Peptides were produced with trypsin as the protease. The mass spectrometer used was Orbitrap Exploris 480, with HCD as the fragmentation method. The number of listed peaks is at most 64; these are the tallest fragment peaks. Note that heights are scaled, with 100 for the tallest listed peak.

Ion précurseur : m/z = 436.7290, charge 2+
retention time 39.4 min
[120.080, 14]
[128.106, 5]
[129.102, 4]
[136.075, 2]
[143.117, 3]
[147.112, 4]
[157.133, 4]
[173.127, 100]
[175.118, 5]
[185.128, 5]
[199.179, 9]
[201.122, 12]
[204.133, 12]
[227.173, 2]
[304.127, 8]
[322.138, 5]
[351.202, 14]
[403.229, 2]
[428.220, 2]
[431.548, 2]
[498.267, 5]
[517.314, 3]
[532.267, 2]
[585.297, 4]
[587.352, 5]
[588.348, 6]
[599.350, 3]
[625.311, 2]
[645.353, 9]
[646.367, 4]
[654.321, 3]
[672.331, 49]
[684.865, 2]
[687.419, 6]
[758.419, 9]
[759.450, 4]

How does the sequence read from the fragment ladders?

Precursor record: m/z 436.7290 | charge 2+ | neutral mass 871.443 Da.

The y ions, taken from the C-terminus, build up from water plus a proton (19.018):
y1 147.112: +128.094 = K
y2 204.133: +57.021 = G
y3 351.202: +147.069 = F
y4 498.267: +147.065 = F
y5 585.297: +87.030 = S
y6 672.331: +87.034 = S
Beyond the last y ion, up to the whole peptide (MH+): 200.12 = a mass that would fit L/I + S, or T + V

These singly charged ions give only part of the sequence: [gap 200.12]SSFFGK.

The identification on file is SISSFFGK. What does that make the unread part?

SI weighs 200.116, for the gap of 200.12.
Calculated mass 871.444 Da; observed 871.443 Da.

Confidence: near certain
Peak annotations: 147.112: y1; 204.133: y2; 351.202: y3; 498.267: y4; 585.297: y5; 672.331: y6; 201.122: b2; 129.102: y1-18; 654.321: y6-18; 173.127: a2; 304.127: int(SSF-18); 322.138: int(SSF); 120.080: immonium F